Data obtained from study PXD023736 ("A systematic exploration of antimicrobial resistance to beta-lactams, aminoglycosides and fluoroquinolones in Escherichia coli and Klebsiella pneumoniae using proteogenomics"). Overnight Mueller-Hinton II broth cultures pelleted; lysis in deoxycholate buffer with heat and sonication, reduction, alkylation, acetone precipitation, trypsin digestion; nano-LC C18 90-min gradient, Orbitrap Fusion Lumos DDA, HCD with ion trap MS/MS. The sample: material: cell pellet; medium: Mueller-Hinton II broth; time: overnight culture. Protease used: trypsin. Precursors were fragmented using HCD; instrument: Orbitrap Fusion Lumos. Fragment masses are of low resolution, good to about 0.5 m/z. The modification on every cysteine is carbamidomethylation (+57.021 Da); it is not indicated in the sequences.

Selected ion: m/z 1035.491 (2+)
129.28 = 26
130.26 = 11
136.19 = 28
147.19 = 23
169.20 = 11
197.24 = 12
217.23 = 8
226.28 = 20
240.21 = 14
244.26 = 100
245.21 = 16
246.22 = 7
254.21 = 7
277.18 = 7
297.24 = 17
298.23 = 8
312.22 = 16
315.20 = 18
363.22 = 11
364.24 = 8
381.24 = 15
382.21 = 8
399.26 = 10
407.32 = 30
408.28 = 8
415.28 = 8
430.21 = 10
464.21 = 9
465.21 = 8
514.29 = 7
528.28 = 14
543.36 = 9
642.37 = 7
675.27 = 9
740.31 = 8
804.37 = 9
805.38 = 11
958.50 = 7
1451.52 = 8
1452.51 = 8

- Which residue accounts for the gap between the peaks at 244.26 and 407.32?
  Measured gap 163.06 versus residue mass 163.06: a match to tyrosine (Y).

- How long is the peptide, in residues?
  It contains 18 residues.

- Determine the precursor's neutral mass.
  Applying (m/z − 1.00728) × 2 yields 2068.967 Da.

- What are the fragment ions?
  136.19 (immonium Y), 147.19 (y1), 226.28 (y2-H2O), 244.26 (y2), 312.22 (b3), 381.24 (b4-H2O), 399.26 (b4), 407.32 (y3), 408.28 (y3 M+1), 528.28 (b5-H2O), 675.27 (b6), 804.37 (b7), 805.38 (y7), 1451.52 (b13), 1452.51 (b13 M+1)

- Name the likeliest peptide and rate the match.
  [Gln->pyro-Glu]-QVTSM[Oxidation]EEAFKDADIVYPK
Estimated probability: 99%

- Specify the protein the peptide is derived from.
  Putative carbamoyltransferase YgeW (ygeW, Q8X6C0), residues 253 to 270; it is shared, with other genes numbering 1.

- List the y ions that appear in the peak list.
  y1, y2, y3 and y7.

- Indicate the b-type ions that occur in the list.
  b3, b4, b6, b7 and b13.